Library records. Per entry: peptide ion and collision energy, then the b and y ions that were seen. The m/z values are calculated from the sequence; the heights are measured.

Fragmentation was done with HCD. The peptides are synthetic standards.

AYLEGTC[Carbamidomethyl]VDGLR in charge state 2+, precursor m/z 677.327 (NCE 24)
175.119 = 64 = y1
235.108 = 721 = b2
288.203 = 10 = y2
345.224 = 133 = y3
348.192 = 369 = b3
360.179 = 7 = y6++
410.703 = 9 = y7++
439.213 = 13 = y8++
460.251 = 127 = y4
477.234 = 158 = b4
503.735 = 71 = y9++
534.256 = 34 = b5
559.320 = 84 = y5
560.277 = 685 = y10++
635.304 = 34 = b6
641.808 = 113 = y11++
719.350 = 240 = y6
795.334 = 8 = b7
820.398 = 186 = y7
877.420 = 1000 = y8
894.403 = 20 = b8
1006.462 = 775 = y9
1009.430 = 19 = b9
1119.546 = 399 = y10
1179.535 = 13 = b11

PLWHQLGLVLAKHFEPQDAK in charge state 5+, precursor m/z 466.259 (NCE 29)
147.113 = 371 = y1
211.144 = 279 = b2
218.150 = 782 = y2
231.121 = 64 = y4++
267.645 = 59 = b4++
279.648 = 521 = y5++
331.674 = 349 = b5++
333.177 = 273 = y3
388.216 = 145 = b6++
416.727 = 554 = b7++
428.563 = 146 = y11+++
461.235 = 156 = y4
473.269 = 550 = b8++
486.233 = 263 = y8++
498.630 = 174 = b13+++
522.803 = 278 = b9++
534.282 = 255 = b4
550.280 = 83 = y9++
558.288 = 1000 = y5
579.345 = 89 = b10++
585.799 = 398 = y10++
590.667 = 224 = b15+++
642.341 = 528 = y11++
662.341 = 453 = b5
691.875 = 116 = y12++
832.446 = 313 = b7
945.531 = 332 = b8
971.458 = 104 = y8

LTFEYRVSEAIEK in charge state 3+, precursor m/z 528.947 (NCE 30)
147.113 = 131 = y1
215.139 = 171 = b2
276.155 = 121 = y2
389.239 = 25 = y3
460.277 = 65 = y4
547.796 = 204 = y9++
589.319 = 29 = y5
612.317 = 158 = y10++
676.351 = 30 = y6
685.851 = 1000 = y11++
736.375 = 725 = y12++
775.420 = 10 = y7
1196.595 = 70 = b10

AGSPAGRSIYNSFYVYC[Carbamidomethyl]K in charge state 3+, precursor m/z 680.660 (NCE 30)
129.066 = 125 = b2
147.113 = 885 = y1
216.098 = 259 = b3
307.143 = 1000 = y2
313.151 = 206 = b4
342.675 = 154 = b8++
470.207 = 948 = y3
480.749 = 162 = b10++
537.770 = 329 = b11++
569.275 = 456 = y4
581.286 = 327 = b12++
654.820 = 233 = b13++
732.339 = 419 = y5
736.352 = 241 = b14++
797.426 = 202 = b9
800.385 = 208 = y12++
864.414 = 283 = y14++
879.407 = 186 = y6
912.941 = 220 = y15++
966.439 = 183 = y7

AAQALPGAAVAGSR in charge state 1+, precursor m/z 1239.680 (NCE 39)
143.081 = 96 = b2
175.119 = 344 = y1
262.151 = 30 = y2
271.140 = 1000 = b3
319.172 = 82 = y3
342.177 = 884 = b4
390.210 = 129 = y4
455.261 = 163 = b5
489.278 = 67 = y5
560.315 = 76 = y6
609.336 = 34 = b7
631.352 = 50 = y7
680.373 = 55 = b8
688.374 = 19 = y8
751.410 = 51 = b9
785.426 = 299 = y9
898.510 = 85 = y10
969.548 = 55 = y11
1097.606 = 23 = y12
1168.643 = 18 = y13

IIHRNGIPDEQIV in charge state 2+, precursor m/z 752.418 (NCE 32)
118.086 = 44 = y1
231.170 = 126 = y2
364.234 = 71 = b3
508.785 = 154 = b9++
573.307 = 175 = b10++
637.336 = 403 = b11++
700.351 = 147 = y6
804.484 = 1000 = b7
1016.564 = 189 = b9
1145.606 = 177 = b10
1273.665 = 173 = b11

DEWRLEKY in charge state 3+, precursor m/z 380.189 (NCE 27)
182.081 = 364 = y1
245.077 = 146 = b2
276.655 = 19 = y4++
294.132 = 13 = b4++
310.176 = 141 = y2
354.706 = 391 = y5++
447.745 = 1000 = y6++
479.243 = 14 = b7++
512.267 = 101 = y7++
552.303 = 59 = y4
587.257 = 13 = b4
708.404 = 31 = y5
829.384 = 14 = b6

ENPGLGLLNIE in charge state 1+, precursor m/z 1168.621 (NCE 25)
244.093 = 10 = b2
261.145 = 4 = y2
375.187 = 15 = y3
398.167 = 18 = b4
488.271 = 21 = y4
511.251 = 36 = b5
568.273 = 44 = b6
601.356 = 21 = y5
658.377 = 78 = y6
681.357 = 225 = b7
771.461 = 34 = y7
794.441 = 259 = b8
828.483 = 11 = y8
908.484 = 207 = b9
925.535 = 1000 = y9
1021.568 = 327 = b10
1039.578 = 9 = y10

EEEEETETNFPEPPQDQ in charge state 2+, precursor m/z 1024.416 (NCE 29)
147.076 = 24 = y1
259.092 = 49 = b2
262.103 = 25 = y2
388.135 = 39 = b3
487.215 = 75 = y4
517.178 = 34 = b4
584.267 = 1000 = y5
646.220 = 25 = b5
713.310 = 12 = y6
747.268 = 30 = b6
810.363 = 159 = y7
876.310 = 15 = b7
957.431 = 105 = y8
977.358 = 21 = b8
1091.401 = 26 = b9
1238.469 = 88 = b10

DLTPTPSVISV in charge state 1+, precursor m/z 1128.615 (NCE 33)
205.118 = 89 = y2
229.118 = 308 = b2
318.202 = 75 = y3
330.166 = 393 = b3
417.271 = 37 = y4
427.219 = 61 = b4
504.303 = 16 = y5
528.266 = 96 = b5
601.356 = 1000 = y6
702.403 = 56 = y7
712.351 = 28 = b7
799.456 = 327 = y8
811.420 = 114 = b8
900.504 = 74 = y9
924.504 = 38 = b9

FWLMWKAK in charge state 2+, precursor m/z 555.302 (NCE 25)
147.113 = 42 = y1
218.150 = 41 = y2
334.155 = 640 = b2
346.245 = 48 = y3
388.728 = 21 = y6++
447.239 = 137 = b3
481.768 = 135 = y7++
532.324 = 146 = y4
578.280 = 22 = b4
663.365 = 370 = y5
764.359 = 8 = b5
776.449 = 1000 = y6
962.528 = 76 = y7
963.491 = 72 = b7